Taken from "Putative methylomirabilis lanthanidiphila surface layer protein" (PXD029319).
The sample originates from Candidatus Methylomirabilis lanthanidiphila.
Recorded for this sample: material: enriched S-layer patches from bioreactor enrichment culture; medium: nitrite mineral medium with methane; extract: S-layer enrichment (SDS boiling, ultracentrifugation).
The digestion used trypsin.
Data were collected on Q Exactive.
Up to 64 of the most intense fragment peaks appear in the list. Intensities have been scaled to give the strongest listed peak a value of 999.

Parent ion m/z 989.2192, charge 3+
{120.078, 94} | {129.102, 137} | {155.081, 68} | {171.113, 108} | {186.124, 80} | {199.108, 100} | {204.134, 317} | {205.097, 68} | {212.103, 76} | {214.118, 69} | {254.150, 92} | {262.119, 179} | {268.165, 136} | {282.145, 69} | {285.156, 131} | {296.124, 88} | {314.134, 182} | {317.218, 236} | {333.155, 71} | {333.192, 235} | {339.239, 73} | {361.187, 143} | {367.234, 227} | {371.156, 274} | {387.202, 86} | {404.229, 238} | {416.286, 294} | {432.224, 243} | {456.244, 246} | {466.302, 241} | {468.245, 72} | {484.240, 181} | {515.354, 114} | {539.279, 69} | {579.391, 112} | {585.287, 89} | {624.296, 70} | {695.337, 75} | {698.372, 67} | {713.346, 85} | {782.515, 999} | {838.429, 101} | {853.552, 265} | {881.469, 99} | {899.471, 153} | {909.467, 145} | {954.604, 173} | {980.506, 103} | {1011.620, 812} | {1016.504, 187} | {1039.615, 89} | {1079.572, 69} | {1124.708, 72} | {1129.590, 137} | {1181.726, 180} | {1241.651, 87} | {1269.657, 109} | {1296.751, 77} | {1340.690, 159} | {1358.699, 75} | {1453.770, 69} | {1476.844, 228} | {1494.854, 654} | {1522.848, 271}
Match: FGGVAPTTS(fo)VALGTALPTDGIGTAPGLVVIGK, very low, 30%; alternatively FGGVAPT(fo)TSVALGTALPTDGIGTAPGLVVIGK, very low, 25%; alternatively FGGVAPTT(fo)SVALGTALPTDGIGTAPGLVVIGK, very low, 25%; alternatively something else, very low, 20%
The fragments leave the site open.
Protein: IPTL-CTERM protein sorting domain-containing protein (MELA_00855, A0A564ZIL9); Location: 174-205
Fragment ions for the leading candidate:
mz,ion
129.102,y1-H2O+
155.081,int PG
171.113,int VA
186.124,y2-H2O+
199.108,int PT
204.134,y2+
205.097,b2+
214.118,int GGV
262.119,b3+
268.165,int VAP
285.156,int GGVA
296.124,int PTD-H2O
314.134,int PTD
317.218,y3+
333.192,a4+
361.187,b4+
367.234,int PGLV
371.156,int PTDG
404.229,a5+
416.286,y4+
432.224,b5+
466.302,int PGLVV
484.240,int PTDGI
515.354,y5+
579.391,int PGLVVI
585.287,int PTTS(fo)VA
782.515,y8+
853.552,y9+
954.604,y10+
1011.620,y11+
1016.504,b11+
1124.708,y12+
1129.590,b12+
1181.726,y13+
1269.657,b14-H2O+
1296.751,y14+
1340.690,b15-H2O+
1358.699,b15+
1453.770,b16-H2O+
1476.844,y16-H2O+
1494.854,y16+